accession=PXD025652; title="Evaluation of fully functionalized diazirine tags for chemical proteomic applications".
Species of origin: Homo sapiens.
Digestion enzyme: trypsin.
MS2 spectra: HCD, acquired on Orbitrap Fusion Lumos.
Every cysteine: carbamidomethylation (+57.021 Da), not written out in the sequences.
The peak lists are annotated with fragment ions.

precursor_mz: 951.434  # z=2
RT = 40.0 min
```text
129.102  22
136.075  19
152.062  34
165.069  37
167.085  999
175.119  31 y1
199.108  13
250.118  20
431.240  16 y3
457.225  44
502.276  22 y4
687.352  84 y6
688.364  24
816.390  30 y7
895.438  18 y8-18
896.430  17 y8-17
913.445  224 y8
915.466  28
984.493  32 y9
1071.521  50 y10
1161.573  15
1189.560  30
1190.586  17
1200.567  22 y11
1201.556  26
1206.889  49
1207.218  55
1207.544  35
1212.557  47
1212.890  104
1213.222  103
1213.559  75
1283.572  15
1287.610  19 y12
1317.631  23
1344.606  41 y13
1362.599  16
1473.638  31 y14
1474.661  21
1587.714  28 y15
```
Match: GEKNEGSESAPEGQAQQR
Probability: 0.99
Elemental formula: C74H120N26O33 | Theoretical neutral mass: 1900.8511 Da | Backbone bonds with an ion: 13 of 17 | From protein: Y-box-binding protein 1 (YBX1, P67809) | Precursor neutral mass: 1900.853 Da | Cleavage: one end was not made by the enzyme